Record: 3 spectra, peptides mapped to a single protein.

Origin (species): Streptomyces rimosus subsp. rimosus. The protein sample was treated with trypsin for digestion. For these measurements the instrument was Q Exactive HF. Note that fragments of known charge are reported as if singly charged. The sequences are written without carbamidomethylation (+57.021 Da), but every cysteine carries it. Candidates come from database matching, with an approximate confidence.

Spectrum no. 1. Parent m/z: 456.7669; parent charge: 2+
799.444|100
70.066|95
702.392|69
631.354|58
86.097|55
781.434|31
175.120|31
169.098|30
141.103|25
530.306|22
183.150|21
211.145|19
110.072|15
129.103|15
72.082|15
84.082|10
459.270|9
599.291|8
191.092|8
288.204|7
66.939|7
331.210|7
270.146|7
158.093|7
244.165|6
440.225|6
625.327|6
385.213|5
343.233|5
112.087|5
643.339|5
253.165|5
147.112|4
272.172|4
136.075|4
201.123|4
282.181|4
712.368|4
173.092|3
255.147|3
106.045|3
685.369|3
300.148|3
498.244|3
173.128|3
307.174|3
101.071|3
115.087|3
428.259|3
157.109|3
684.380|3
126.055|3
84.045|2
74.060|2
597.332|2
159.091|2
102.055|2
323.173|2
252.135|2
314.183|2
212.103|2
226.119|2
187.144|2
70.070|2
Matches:
- LPATAQGVR, near certain, 99%
Assignments: 70.066 is P immonium | 72.082 is V immonium | 74.060 is T immonium | 84.045 is Q-17 immonium | 86.097 is L/I immonium | 101.071 is Q immonium | 112.087 is R-17 immonium | 141.103 is PA-28 internal | 157.109 is y1-18 | 158.093 is y1-17 | 169.098 is PA internal | 173.092 is AT internal | 175.120 is y1 | 183.150 is a2 | 211.145 is b2 | 252.135 is PAT-18 internal | 270.146 is PAT internal | 282.181 is b3 | 307.174 is y6-18^2 | 314.183 is y3-17 | 331.210 is y3 | 459.270 is y4 | 530.306 is y5 | 631.354 is y6 | 684.380 is y7-18 | 685.369 is y7-17 | 702.392 is y7 | 781.434 is y8-18 | 799.444 is y8

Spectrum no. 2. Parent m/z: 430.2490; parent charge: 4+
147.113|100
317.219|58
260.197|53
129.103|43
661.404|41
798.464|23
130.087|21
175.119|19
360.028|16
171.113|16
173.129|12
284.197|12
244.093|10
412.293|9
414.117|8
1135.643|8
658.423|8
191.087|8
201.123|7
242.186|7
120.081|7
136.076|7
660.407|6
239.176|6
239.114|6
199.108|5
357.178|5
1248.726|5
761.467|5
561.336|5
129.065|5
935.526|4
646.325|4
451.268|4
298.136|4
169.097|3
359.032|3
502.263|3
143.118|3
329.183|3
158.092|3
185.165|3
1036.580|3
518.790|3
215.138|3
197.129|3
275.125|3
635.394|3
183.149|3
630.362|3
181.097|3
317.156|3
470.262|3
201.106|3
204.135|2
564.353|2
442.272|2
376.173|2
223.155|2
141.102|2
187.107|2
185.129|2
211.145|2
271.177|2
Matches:
- IGADLLVTHHPLYLR, near certain, 99%
Assignments: 136.076 is Y immonium | 143.118 is a2 | 158.092 is y1-17 | 171.113 is b2 | 175.119 is y1 | 244.093 is GAD internal | 271.177 is y2-17 | 329.183 is a4 | 357.178 is b4 | 376.173 is THH internal | 451.268 is y3 | 470.262 is b5 | 518.790 is y8^2 | 564.353 is y4 | 661.404 is y5 | 798.464 is y6 | 935.526 is y7 | 1036.580 is y8 | 1135.643 is y9 | 1248.726 is y10

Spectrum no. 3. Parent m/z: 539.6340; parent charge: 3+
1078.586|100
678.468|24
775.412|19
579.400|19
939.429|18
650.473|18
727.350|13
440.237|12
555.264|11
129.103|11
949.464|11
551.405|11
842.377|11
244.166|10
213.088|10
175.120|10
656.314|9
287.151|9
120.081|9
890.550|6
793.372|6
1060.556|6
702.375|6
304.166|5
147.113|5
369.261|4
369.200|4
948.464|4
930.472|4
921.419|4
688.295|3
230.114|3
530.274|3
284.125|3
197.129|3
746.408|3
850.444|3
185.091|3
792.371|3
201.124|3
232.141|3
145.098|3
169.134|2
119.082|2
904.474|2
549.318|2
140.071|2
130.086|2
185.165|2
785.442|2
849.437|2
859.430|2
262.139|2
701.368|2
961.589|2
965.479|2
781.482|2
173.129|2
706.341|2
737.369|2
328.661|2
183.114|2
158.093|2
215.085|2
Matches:
- VLRPLVPDATDAHGR, near certain, 99%
Assignments: 158.093 is y1-17 | 175.120 is y1 | 185.165 is a2 | 232.141 is y2 | 284.125 is PDA internal | 328.661 is y6^2 | 369.200 is y3 | 369.261 is b3 | 440.237 is y4 | 551.405 is a5 | 555.264 is y5 | 579.400 is b5 | 650.473 is a6 | 656.314 is y6 | 678.468 is b6 | 727.350 is y7 | 842.377 is y8 | 890.550 is b8 | 921.419 is y9-18 | 939.429 is y9 | 961.589 is b9

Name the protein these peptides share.
GTP cyclohydrolase 1 type 2 homolog (SRIMR7_28880, A0ABY3Z816).

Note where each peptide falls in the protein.
IGADLLVTHHPLYLR (57-71), VLRPLVPDATDAHGR (122-136), LPATAQGVR (162-170).

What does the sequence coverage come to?
That is 39 of 288 residues, so 14%.